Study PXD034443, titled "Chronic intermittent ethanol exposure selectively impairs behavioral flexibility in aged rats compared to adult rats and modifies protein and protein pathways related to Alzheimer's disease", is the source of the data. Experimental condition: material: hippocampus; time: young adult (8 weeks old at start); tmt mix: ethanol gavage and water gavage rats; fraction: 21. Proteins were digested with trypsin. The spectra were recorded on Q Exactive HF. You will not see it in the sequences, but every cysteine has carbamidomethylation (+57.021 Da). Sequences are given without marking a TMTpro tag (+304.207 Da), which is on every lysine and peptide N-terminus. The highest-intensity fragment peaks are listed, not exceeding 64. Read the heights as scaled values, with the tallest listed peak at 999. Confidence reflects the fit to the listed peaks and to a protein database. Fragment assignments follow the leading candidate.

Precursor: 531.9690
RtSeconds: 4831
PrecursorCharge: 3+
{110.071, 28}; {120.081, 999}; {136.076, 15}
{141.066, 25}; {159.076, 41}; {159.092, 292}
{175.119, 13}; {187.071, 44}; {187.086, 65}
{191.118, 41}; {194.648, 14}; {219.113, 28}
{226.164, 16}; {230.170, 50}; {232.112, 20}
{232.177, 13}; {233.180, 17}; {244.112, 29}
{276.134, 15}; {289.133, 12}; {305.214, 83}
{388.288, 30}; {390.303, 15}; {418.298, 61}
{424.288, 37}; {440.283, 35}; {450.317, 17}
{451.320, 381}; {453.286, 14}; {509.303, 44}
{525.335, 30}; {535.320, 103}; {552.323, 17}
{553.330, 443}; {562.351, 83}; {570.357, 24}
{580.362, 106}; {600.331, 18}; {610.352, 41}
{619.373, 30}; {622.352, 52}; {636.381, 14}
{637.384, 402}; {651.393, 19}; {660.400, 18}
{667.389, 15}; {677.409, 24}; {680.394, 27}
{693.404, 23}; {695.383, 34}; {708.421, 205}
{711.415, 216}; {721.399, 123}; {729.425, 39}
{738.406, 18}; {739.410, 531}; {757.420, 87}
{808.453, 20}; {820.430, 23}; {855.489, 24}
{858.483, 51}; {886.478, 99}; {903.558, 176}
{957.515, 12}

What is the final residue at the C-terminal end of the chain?
Lysine, i.e. K.

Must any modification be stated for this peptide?
No modification to report.

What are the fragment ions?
{"451.320": "y1 +K", "226.164": "y1^2", "580.362": "y2 +E", "637.384": "y3 +G", "708.421": "y4 +A", "855.489": "y5 +F", "553.330": "b2 +FT", "739.410": "b3 +W", "886.478": "b4 +F", "957.515": "b5 +A", "562.351": "y2-H2O", "619.373": "y3-H2O", "535.320": "b2-H2O", "721.399": "b3-H2O", "424.288": "a1", "525.335": "a2", "711.415": "a3", "858.483": "a4", "159.076": "int GE-CO", "187.071": "int GE", "191.118": "int FA-CO", "219.113": "int FA", "276.134": "int FAG", "120.081": "imm(F)", "159.092": "imm(W)", "305.214": "intact tag"}

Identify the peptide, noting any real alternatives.
FTWFAGEK
How sure: 0.99